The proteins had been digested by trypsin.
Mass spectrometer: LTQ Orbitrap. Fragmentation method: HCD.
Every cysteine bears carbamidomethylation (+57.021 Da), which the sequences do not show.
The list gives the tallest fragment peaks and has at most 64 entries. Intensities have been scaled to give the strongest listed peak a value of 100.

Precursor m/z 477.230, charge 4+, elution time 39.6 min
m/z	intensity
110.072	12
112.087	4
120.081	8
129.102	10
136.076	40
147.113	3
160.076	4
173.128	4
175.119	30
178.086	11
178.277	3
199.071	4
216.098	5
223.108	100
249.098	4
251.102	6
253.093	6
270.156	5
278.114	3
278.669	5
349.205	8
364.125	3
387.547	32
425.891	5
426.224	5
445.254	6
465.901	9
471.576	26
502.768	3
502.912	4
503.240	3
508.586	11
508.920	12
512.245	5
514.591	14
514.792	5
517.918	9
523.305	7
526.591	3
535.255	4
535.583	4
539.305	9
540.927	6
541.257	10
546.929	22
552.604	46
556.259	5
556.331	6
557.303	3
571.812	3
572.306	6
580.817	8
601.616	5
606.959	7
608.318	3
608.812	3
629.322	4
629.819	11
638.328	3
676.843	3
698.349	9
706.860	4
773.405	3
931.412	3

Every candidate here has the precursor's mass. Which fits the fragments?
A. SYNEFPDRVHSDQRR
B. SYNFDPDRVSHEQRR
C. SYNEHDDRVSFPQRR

Best fit: C
Matched b and y ions: 7 for A, 5 for B and 16 for C.

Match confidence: very strong
Identified fragments: 175.12 = y1 | 556.33 = y4 | 278.67 = y4^2+ | 445.25 = y7^2+ | 523.31 = y8^2+ | 349.21 = y8^3+ | 580.82 = y9^2+ | 387.55 = y9^3+ | 638.33 = y10^2+ | 425.89 = y10^3+ | 706.86 = y11^2+ | 471.58 = y11^3+ | 514.59 = y12^3+ | 552.60 = y13^3+ | 606.96 = y14^3+ | 251.10 = b2 | 539.31 = y4-NH3 | 270.16 = y4-NH3^2+ | 773.41 = y6-NH3 | 514.79 = y8-NH3^2+ | 571.81 = y9-H2O^2+ | 572.31 = y9-NH3^2+ | 629.32 = y10-H2O^2+ | 629.82 = y10-NH3^2+ | 698.35 = y11-NH3^2+ | 223.11 = a2 | 253.09 = HD internal | 278.11 = YN internal | 110.07 = immonium H | 112.09 = immonium R-NH3 | 120.08 = immonium F | 136.08 = immonium Y | 426.22 = y10^3+ isotope